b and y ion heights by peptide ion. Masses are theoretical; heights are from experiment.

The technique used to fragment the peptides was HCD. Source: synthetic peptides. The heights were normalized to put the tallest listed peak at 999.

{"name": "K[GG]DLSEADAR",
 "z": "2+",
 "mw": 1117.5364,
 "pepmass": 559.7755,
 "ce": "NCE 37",
 "mz": [175.119, 246.156, 358.172, 361.183, 432.220, 471.256, 561.263, 648.295, 761.379, 876.406],
 "int": [180, 579, 110, 80, 220, 100, 240, 839, 999, 809],
 "ann": ["y1", "y2", "b2", "y3", "y4", "b3", "y5", "y6", "y7", "y8"]}

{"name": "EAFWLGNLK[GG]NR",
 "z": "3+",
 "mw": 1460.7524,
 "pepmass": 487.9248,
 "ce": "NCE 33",
 "mz": [175.119, 201.087, 266.154, 289.162, 322.696, 348.155, 379.717, 408.228, 464.770, 531.300, 534.235, 557.809, 631.344, 644.384, 647.319, 758.427, 815.448, 928.532],
 "int": [120, 110, 20, 450, 90, 40, 90, 120, 180, 629, 20, 70, 40, 290, 20, 210, 999, 400],
 "ann": ["y1", "b2", "y3++", "y2", "y4++", "b3", "y5++", "y6++", "y7++", "y3", "b4", "y8++", "y9++", "y4", "b5", "y5", "y6", "y7"]}

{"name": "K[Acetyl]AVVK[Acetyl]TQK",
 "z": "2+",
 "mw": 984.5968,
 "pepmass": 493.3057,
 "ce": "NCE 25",
 "mz": [147.113, 242.150, 275.171, 341.218, 372.734, 376.219, 440.287, 546.325, 610.392, 645.393, 711.440, 744.461, 815.499, 839.499],
 "int": [60, 500, 40, 450, 20, 140, 90, 260, 60, 569, 20, 999, 290, 30],
 "ann": ["y1", "b2", "y2", "b3", "y6++", "y3", "b4", "y4", "b5", "y5", "b6", "y6", "y7", "b7"]}

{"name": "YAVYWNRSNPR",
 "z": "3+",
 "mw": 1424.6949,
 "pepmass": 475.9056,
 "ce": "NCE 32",
 "mz": [175.119, 235.108, 272.172, 334.176, 372.199, 465.239, 473.247, 546.770, 596.305, 631.823],
 "int": [40, 190, 40, 20, 30, 160, 30, 539, 999, 769],
 "ann": ["y1", "b2", "y2", "b3", "y6++", "y7++", "y4", "y8++", "y9++", "y10++"]}

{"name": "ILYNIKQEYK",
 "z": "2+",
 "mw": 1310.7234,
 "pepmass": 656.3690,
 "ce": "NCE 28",
 "mz": [147.113, 227.175, 310.176, 390.239, 439.219, 461.753, 504.282, 543.285, 567.277, 599.827, 617.366, 695.372, 808.456, 873.519, 922.499, 1002.562, 1085.563, 1165.625, 1198.647],
 "int": [200, 460, 310, 50, 180, 70, 140, 799, 200, 599, 40, 340, 190, 40, 470, 120, 999, 40, 130],
 "ann": ["y1", "b2", "y2", "b3", "y3", "y7++", "b4", "y8++", "y4", "y9++", "b5", "y5", "y6", "b7", "y7", "b8", "y8", "b9", "y9"]}

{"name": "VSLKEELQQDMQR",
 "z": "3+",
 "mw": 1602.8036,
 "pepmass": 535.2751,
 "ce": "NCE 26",
 "mz": [175.119, 187.108, 303.178, 339.155, 343.690, 400.232, 403.185, 434.218, 464.261, 528.290, 549.245, 585.804, 652.817, 677.304, 686.372, 709.359, 752.875, 799.456, 805.362, 927.515, 1047.489, 1176.531],
 "int": [110, 230, 100, 110, 40, 110, 80, 260, 200, 60, 629, 40, 180, 999, 320, 490, 869, 390, 170, 140, 20, 60],
 "ann": ["y1", "b2", "y2", "y5++", "b6++", "b7++", "y6++", "y3", "b8++", "b9++", "y4", "b10++", "y10++", "y5", "b6", "y11++", "y12++", "b7", "y6", "b8", "y8", "y9"]}

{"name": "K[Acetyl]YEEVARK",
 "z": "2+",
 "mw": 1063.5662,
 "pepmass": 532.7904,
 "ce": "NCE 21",
 "mz": [147.113, 303.214, 334.176, 366.206, 374.251, 447.738, 459.738, 463.219, 473.319, 592.261, 602.362, 691.330, 731.405, 762.367, 894.468, 918.468],
 "int": [180, 120, 619, 20, 240, 40, 190, 300, 270, 180, 430, 80, 999, 20, 230, 140],
 "ann": ["y1", "y2", "b2", "y6++", "y3", "y7++", "b7++", "b3", "y4", "b4", "y5", "b5", "y6", "b6", "y7", "b7"]}

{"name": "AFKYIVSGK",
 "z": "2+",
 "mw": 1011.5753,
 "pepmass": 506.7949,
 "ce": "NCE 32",
 "mz": [147.113, 204.134, 219.113, 291.166, 347.208, 390.235, 397.742, 471.276, 503.319, 510.271, 623.355, 666.382, 722.424, 794.477, 941.545],
 "int": [160, 280, 170, 739, 70, 529, 639, 280, 440, 200, 70, 999, 40, 509, 30],
 "ann": ["y1", "y2", "b2", "y3", "b3", "y4", "y7++", "y8++", "y5", "b4", "b5", "y6", "b6", "y7", "y8"]}

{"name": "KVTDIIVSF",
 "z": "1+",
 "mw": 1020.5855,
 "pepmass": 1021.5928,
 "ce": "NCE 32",
 "mz": [228.171, 329.218, 444.245, 557.329, 670.413, 769.482, 856.514],
 "int": [60, 120, 559, 999, 889, 629, 200],
 "ann": ["b2", "b3", "b4", "b5", "b6", "b7", "b8"]}

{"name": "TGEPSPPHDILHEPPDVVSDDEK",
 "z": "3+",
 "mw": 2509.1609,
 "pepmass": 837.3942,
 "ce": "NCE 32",
 "mz": [147.113, 159.076, 276.155, 288.119, 385.172, 391.182, 472.204, 502.233, 506.209, 516.243, 550.759, 569.257, 593.241, 641.315, 683.810, 692.310, 705.836, 754.362, 791.378, 796.894, 803.368, 854.407, 860.402, 906.405, 909.936, 918.395, 922.937, 959.471, 971.463, 1003.458, 1019.989, 1031.479, 1063.505, 1100.511, 1112.032, 1118.014, 1144.563, 1229.553, 1281.622, 1366.612, 1410.665, 1479.696, 1592.780, 1707.807],
 "int": [110, 460, 280, 280, 40, 130, 50, 130, 70, 30, 999, 10, 290, 60, 30, 180, 60, 30, 160, 10, 10, 20, 20, 100, 10, 50, 80, 10, 140, 330, 430, 50, 80, 889, 120, 10, 110, 80, 60, 70, 120, 30, 20, 10],
 "ann": ["y1", "b2", "y2", "b3", "b4", "y3", "b5", "y9++", "y4", "b10++", "y10++", "b6", "y5", "b12++", "y12++", "y6", "b13++", "b14++", "y7", "y14++", "b8", "y15++", "b16++", "y8", "b17++", "b9", "y16++", "b18++", "y17++", "y9", "y18++", "b10", "y19++", "y10", "y20++", "b21++", "b11", "y11", "b12", "y12", "b13", "y13", "y14", "y15"]}

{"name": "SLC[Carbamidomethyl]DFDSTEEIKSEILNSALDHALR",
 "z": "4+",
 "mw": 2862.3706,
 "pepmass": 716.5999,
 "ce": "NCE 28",
 "mz": [175.119, 201.123, 248.653, 288.203, 306.167, 359.240, 361.154, 362.709, 398.227, 441.743, 476.181, 496.299, 498.765, 522.958, 555.307, 611.326, 611.849, 646.681, 676.370, 680.364, 709.374, 719.886, 724.410, 747.717, 783.934, 795.447, 796.740, 835.082, 840.476, 882.479, 888.425, 904.997, 969.518, 996.522, 1020.042, 1063.558, 1109.606, 1121.072, 1194.606, 1222.690],
 "int": [158, 631, 53, 79, 26, 79, 158, 79, 79, 105, 79, 237, 184, 26, 184, 342, 105, 53, 53, 105, 263, 184, 368, 342, 237, 237, 473, 631, 158, 368, 999, 158, 237, 394, 105, 263, 210, 237, 131, 53],
 "ann": ["y1", "b2", "y4++", "y2", "y5++", "y3", "b3", "y6++", "y7++", "y8++", "b4", "y4", "y9++", "y14+++", "y10++", "y5", "y11++", "y17+++", "y12++", "y18+++", "y19+++", "y13++", "y6", "y20+++", "y14++", "y7", "y21+++", "y22+++", "y15++", "y8", "y23+++", "y16++", "y17++", "y9", "y18++", "y19++", "y10", "y20++", "y21++", "y11"]}

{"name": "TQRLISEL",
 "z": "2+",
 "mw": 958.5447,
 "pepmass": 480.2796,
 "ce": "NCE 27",
 "mz": [132.102, 230.114, 250.153, 261.145, 306.695, 348.177, 350.211, 386.215, 414.732, 461.261, 499.299, 574.345, 612.383, 699.415, 730.446, 828.457, 858.504],
 "int": [509, 90, 30, 90, 60, 210, 90, 90, 220, 20, 170, 10, 999, 490, 220, 939, 40],
 "ann": ["y1", "b2", "b4++", "y2", "b5++", "y3", "b6++", "b3", "b7++", "y4", "b4", "y5", "b5", "b6", "y6", "b7", "y7"]}

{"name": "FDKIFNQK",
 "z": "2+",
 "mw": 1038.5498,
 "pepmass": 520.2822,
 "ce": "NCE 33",
 "mz": [147.113, 263.103, 275.171, 389.235, 391.198, 446.748, 504.282, 536.283, 649.367, 651.350, 765.393, 777.462, 892.489],
 "int": [999, 200, 130, 430, 230, 350, 390, 929, 879, 80, 90, 390, 350],
 "ann": ["y1", "b2", "y2", "y6++", "b3", "y7++", "b4", "y4", "y5", "b5", "b6", "y6", "y7"]}